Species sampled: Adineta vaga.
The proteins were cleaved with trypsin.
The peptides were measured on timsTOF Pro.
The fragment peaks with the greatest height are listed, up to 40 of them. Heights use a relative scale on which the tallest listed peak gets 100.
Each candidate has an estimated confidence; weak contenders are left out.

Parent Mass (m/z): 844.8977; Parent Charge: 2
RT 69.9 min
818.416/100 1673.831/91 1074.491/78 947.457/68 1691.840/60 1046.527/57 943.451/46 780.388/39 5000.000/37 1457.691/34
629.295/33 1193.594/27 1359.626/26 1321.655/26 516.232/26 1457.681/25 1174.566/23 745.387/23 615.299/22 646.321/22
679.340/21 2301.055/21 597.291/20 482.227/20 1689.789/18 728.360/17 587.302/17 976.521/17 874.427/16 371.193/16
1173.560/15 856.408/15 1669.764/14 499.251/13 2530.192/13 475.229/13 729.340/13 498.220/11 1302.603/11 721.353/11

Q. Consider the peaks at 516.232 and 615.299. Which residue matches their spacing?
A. The gap equals 99.067 and corresponds to valine (V), which has a residue mass of 99.068.

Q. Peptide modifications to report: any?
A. No modification to report.

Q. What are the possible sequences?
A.
#1 TEVGEVMYTEVFER 99%

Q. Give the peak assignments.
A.
ion	m/z
b5-H2O	498.220
b5	516.232
a6	587.302
b6-H2O	597.291
b6	615.299
y5	679.340
y6	780.388
y7	943.451
y8	1074.491
y9	1173.560
y10	1302.603
y11	1359.626

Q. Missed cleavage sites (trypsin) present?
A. No, none.

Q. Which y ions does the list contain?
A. y5, y6, y7, y8, y9, y10 and y11.

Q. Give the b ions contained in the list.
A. b5 and b6.